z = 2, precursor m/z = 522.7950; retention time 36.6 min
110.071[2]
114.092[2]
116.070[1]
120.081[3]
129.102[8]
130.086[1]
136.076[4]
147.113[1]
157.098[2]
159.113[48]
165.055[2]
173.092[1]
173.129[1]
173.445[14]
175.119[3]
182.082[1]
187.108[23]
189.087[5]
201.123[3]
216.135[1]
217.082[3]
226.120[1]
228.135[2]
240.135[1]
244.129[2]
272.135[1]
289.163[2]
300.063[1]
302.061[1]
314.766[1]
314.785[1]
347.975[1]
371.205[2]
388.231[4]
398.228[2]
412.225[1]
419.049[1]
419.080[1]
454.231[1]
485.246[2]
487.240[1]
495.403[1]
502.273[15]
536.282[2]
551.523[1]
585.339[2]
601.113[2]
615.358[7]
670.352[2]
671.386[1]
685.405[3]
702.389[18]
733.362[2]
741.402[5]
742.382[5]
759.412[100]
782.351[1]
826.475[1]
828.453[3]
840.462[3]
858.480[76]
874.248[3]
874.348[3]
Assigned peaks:
y1	175.12
y2	289.16
y3	388.23
y4	502.27
y5	615.36
y6	702.39
y7	759.41
y8	858.48
b2	187.11
y2-NH3	272.14
y3-NH3	371.21
y4-NH3	485.25
y7-H2O	741.40
y7-NH3	742.38
y8-H2O	840.46
a2	159.11
internal-VG-CO	129.10
internal-VG	157.10
internal-SL-CO	173.13
internal-SL	201.12
internal-VGS-H2O	226.12
internal-LN	228.14
internal-VGS	244.13
Peptide matches: {"SVVGSLNVNR": "near certain"}
Modified residues: none
Formula: C43H77N15O15
Monoisotopic mass: 1043.5724 Da
Error: +3.0 ppm
Explained intensity: 79%
Cleavages seen: 8 of 9

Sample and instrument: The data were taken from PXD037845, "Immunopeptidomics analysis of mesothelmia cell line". The sample comes from Homo sapiens. Enzyme: none (no digestion step). Spectrometer: Orbitrap Fusion.